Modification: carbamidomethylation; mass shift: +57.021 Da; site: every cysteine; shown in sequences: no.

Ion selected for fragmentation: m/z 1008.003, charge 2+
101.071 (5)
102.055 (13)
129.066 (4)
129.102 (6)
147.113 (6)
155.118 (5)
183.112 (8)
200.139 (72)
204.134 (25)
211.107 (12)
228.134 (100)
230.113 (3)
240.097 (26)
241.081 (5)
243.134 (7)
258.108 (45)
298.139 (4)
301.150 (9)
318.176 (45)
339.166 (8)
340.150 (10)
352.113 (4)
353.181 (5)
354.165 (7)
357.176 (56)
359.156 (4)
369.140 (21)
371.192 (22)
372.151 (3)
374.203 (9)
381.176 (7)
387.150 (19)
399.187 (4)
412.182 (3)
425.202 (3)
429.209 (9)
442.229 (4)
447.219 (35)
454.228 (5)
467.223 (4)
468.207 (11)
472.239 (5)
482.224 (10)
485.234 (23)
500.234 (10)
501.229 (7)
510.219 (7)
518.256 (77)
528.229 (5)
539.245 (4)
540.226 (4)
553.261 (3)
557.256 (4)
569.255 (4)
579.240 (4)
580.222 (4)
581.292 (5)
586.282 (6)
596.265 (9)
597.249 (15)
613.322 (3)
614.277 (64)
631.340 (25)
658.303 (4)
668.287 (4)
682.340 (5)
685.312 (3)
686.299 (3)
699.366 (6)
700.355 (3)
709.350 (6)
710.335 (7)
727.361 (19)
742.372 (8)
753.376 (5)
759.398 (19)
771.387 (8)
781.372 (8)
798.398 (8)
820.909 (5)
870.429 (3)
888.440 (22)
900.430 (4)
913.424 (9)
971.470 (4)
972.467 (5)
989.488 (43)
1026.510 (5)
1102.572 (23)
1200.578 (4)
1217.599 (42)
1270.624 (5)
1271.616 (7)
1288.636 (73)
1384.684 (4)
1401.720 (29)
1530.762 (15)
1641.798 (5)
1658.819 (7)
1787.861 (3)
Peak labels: 147.113 y1; 204.134 y2; 318.176 y3; 447.219 y4; 518.256 y5; 631.340 y6; 759.398 y7; 888.440 y8; 989.488 y9; 1102.572 y10; 1217.599 y11; 1288.636 y12; 1401.720 y13; 1530.762 y14; 1658.819 y15; 1787.861 y16; 228.134 b2; 357.176 b3; 485.234 b4; 614.277 b5; 727.361 b6; 798.398 b7; 913.424 b8; 1026.510 b9; 129.102 y1-18; 301.150 y3-17; 429.209 y4-18; 501.229 y5-17; 742.372 y7-17; 870.429 y8-18; 971.470 y9-18; 972.467 y9-17; 1200.578 y11-17; 1270.624 y12-18; 1271.616 y12-17; 1641.798 y15-17; 820.909 y15-18^2; 211.107 b2-17; 339.166 b3-18; 340.150 b3-17; 467.223 b4-18; 468.207 b4-17; 596.265 b5-18; 597.249 b5-17; 709.350 b6-18; 710.335 b6-17; 781.372 b7-17; 200.139 a2; 586.282 a5; 699.366 a6; 230.113 internal-EQ-28; 240.097 internal-EQ-18; 243.134 internal-LE; 258.108 internal-EQ; 353.181 internal-LEQ-18; 359.156 internal-TEQ; 369.140 internal-EQE-18; 371.192 internal-LEQ; 372.151 internal-AENG; 387.150 internal-EQE; 442.229 internal-QEIA; 472.239 internal-LTEQ; 500.234 internal-LEQE; 101.071 imm Q; 102.055 imm E
Sequence: NLEQEIADLTEQIAENGK
Est. probability: 99%
Alternative assignments: none in contention
Modifications: none; Molecular formula: C84H139N23O34; Calculated monoisotopic mass: 2013.9855 Da; Order not fixed by the main ion series: N1-L2

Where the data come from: Organism of origin: Homo sapiens. Recorded for this sample: method: strong cation exchange fractionation; extract: strong cation exchange peptide fraction; fraction: SCX fraction 4. The proteins underwent trypsin digestion. These are HCD spectra.